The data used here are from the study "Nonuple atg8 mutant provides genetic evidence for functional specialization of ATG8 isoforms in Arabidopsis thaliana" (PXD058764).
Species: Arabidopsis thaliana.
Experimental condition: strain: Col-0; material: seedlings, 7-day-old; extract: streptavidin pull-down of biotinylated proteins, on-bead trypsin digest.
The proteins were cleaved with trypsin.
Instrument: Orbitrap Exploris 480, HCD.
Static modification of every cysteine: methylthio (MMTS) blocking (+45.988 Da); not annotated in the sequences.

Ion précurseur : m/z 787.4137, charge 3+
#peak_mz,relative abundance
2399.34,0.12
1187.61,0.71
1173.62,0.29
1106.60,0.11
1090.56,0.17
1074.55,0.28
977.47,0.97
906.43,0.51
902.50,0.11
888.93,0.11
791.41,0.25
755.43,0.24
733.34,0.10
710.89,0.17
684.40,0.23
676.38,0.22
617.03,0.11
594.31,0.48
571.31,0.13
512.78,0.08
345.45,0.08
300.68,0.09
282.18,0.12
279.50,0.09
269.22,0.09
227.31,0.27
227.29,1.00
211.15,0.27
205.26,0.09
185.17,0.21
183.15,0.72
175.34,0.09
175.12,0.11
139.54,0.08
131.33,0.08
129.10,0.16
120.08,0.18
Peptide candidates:
- KDDVLLAFDGVPIAN[+0.9840]DGTVPFR, probability 90%
Mods: deamidation on N15 | Molecular formula: C107H166N26O34 | Theoretical neutral mass: 2359.2060 Da | Matched intensity: 66% | Bond coverage: 12 of 21 | Order taken from the database: K1-L5, D9-G10, G17-F21
Explained peaks: y1 +R at 175.12 | y6 at 676.38 | y7 +D at 791.41 | y8 +N[+0.9840] at 906.43 | y9 +A at 977.47 | y10 +I at 1090.56 | y11 +P at 1187.61 | y11 2+ at 594.31 | b5 at 571.31 | b6 +L at 684.40 | b7 +A at 755.43 | b8 +F at 902.50 | b10 +DG at 1074.55 | b11 +V at 1173.62 | internal PI-CO at 183.15 | internal PI at 211.15 | internal PIA at 282.18 | F immonium at 120.08